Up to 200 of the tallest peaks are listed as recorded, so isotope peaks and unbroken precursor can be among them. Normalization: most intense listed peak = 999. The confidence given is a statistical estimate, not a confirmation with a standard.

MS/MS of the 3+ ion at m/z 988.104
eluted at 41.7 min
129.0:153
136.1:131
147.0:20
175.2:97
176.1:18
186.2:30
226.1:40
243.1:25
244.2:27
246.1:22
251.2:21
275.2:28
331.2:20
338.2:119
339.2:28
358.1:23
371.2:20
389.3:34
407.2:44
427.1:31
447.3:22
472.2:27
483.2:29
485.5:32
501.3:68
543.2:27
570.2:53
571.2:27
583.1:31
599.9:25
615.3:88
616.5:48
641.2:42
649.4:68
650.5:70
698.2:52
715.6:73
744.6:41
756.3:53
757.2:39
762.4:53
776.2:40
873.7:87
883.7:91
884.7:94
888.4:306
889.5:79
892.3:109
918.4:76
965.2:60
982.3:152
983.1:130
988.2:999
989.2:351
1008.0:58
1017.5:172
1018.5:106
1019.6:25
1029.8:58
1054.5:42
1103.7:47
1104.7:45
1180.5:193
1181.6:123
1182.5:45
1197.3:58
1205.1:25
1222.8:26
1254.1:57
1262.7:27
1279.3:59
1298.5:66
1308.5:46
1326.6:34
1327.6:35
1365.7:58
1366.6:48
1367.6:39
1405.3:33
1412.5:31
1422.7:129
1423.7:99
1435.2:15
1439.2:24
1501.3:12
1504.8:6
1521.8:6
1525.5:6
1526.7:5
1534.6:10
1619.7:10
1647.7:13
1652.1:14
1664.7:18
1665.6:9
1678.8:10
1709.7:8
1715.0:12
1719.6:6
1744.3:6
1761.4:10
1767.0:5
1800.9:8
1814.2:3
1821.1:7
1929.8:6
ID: YDKYGEKGLEDNQGGQYESWNYYR 0.99
Modified residues: none
Chemical formula: C132H180N34O45
Calculated mass: 2961.2842 Da
Explained intensity: 41%
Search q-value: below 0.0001
From protein: DnaJ homolog subfamily C member 10 (DNAJC10, Q8IXB1)
Annotation: 175.2 is y1 +R; 338.2 is y2 +Y; 501.3 is y3 +Y; 615.3 is y4 +N; 888.4 is y6 +SW; 1017.5 is y7 +E; 1180.5 is y8 +Y; 1308.5 is y9 +Q; 1365.7 is y10 +G; 1422.7 is y11 +G; 776.2 is y12++ +Q; 1664.7 is y13 +N; 1197.3 is y20++; 407.2 is b3 +YDK; 570.2 is b4 +Y; 756.3 is b6 +GE; 1054.5 is b9 +KGL; 1298.5 is b11 +ED; 892.3 is b16++; 483.2 is y3-H2O; 1647.7 is y13-NH3; 389.3 is b3-H2O; 1222.8 is b21-H2O++; 982.3 is precursor-H2O+++; 136.1 is imm. Y; 571.2 is b4 13C; 889.5 is y6 13C; 1018.5 is y7 13C; 1181.6 is y8 13C; 1366.6 is y10 13C; 1423.7 is y11 13C; 1665.6 is y13 13C

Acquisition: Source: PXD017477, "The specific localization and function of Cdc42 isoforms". This one is from Homo sapiens. The sample: strain: HEK; material: cell lysate; extract: GFP-Trap immunoprecipitation, on-bead trypsin/LysC digest; time: 2 days after transfection. enzyme=trypsin. Run on Orbitrap Fusion, fragmented with HCD. The fragment scans are low resolution (about ±0.5 m/z).